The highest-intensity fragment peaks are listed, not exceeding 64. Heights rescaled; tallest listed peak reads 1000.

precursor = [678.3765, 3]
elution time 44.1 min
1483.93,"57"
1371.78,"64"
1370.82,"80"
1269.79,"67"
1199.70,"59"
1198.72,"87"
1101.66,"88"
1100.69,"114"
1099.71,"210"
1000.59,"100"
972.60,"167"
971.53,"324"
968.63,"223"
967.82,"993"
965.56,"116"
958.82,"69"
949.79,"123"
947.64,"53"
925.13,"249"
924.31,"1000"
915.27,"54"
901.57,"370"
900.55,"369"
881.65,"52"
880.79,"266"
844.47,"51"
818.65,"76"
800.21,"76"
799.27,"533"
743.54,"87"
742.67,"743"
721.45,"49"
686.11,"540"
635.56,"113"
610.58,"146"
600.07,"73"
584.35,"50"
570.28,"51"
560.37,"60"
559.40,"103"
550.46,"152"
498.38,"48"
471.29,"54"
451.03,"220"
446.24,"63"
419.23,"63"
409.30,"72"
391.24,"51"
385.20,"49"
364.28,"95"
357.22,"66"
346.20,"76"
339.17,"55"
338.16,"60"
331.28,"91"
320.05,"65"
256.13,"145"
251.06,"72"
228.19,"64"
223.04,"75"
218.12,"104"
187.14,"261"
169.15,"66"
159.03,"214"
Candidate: VSSYIITAVKAPEDIDIAK - very strong
Mods: none
Elemental formula: C92H153N21O30
Monoisotopic mass: 2032.1092 Da
Share of listed intensity explained: 69%
Cleavages seen: 15 of 18
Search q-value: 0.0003
Species: Ruminiclostridium cellulolyticum
Measured neutral mass: 2032.108 Da
Residues whose order the peaks leave open: P12-D14, A18-K19
Fragment annotation:
* 924.31 = y17 2+
* 967.82 = y18 2+
* 742.67 = y14 2+
* 686.11 = y13 2+
* 799.27 = y15 2+
* 900.55 = y8
* 971.53 = y9
* 880.79 = y16 2+
* 187.14 = b2
* 451.03 = y8 2+
* 1099.71 = y10
* 972.60 = y9 isotope
* 550.46 = y10 2+ or b5
* 256.13 = b3-H2O
* 1100.69 = y10 isotope
* 635.56 = y12 2+
* 218.12 = y2
* 559.40 = y5
* 331.28 = y3
* 1198.72 = y11
* 1370.82 = y13
* 600.07 = y11 2+
* 409.30 = a4
* 1269.79 = y12
* 169.15 = b2-H2O
* 1371.78 = y13 isotope
* 419.23 = b4-H2O
* 446.24 = y4
* 1199.70 = y11 isotope
* 1483.93 = y14

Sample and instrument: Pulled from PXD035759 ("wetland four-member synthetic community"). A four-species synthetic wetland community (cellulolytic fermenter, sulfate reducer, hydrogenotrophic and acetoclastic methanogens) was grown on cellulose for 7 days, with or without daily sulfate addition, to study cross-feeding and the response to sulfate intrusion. Conditions of this sample: organism: Ruminiclostridium cellulolyticum + Desulfovibrio vulgaris + Methanospirillum hungatei + Methanosaeta concilii; strain: H10 + Hildenborough + JF-1 + GP6; material: cells (quad-culture cell pellet); medium: modified VM medium with 10 g/L cellulose. Protein cleavage by trypsin. The peptide ions were fragmented by HCD; the mass spectrometer was LTQ Orbitrap Elite. Expect fragment mass errors of up to 0.5 m/z.